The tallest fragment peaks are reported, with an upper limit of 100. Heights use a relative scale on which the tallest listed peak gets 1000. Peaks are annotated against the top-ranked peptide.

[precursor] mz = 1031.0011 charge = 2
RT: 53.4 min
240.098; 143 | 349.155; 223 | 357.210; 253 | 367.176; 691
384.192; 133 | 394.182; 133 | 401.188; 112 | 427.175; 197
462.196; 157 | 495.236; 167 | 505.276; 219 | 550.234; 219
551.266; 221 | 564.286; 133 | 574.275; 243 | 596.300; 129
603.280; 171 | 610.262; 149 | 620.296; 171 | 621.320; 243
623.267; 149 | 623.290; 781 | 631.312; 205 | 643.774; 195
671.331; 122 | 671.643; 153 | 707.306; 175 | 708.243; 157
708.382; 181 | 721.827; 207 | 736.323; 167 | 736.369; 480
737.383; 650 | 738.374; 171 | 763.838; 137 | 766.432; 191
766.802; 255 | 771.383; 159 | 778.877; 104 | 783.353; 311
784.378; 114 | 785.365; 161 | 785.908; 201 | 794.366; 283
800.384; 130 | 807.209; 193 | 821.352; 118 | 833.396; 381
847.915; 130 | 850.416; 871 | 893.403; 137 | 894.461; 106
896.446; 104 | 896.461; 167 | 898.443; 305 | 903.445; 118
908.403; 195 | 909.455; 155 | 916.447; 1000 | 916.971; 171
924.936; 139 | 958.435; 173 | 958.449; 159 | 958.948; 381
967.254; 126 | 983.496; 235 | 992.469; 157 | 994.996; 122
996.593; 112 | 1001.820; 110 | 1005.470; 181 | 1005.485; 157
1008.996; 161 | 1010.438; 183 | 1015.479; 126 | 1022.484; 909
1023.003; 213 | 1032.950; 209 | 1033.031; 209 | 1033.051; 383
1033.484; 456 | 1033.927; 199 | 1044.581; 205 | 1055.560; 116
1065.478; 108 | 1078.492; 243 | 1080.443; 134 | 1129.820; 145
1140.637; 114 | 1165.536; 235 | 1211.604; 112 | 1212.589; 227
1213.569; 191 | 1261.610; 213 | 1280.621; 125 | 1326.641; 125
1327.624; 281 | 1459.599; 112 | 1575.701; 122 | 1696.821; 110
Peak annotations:
y3-17 357.210
b3 367.176
internal QHQ 394.182
b4 495.236
y4 505.276
b10-18^2 574.275
y5-17 603.280
y5 620.296
b5 623.290
b11-17^2 631.312
internal PMSIYD 707.306
a6 708.382
b6 736.369
b13^2 778.877
b7-17 833.396
y14^2 847.915
b7 850.416
y7 896.461
b15^2 908.403
y15^2 916.447
y8 983.496
precursor-17^2 1022.484
b9 1078.492
b10 1165.536
b11-17 1261.610
Interpretation: TQHQQINPMSIYDMQVK (confidence 0.50) / TQHQQINPMSLYDMQVK (confidence 0.50)
These differ only by I and L, which have the same mass.
Precursor neutral mass: 2059.988 Da

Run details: The specimen is from Adineta vaga. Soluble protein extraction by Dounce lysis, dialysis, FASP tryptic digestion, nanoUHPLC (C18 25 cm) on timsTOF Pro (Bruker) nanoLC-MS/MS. Experimental condition: material: whole animal soluble protein extract. enzyme=trypsin. Run on timsTOF Pro.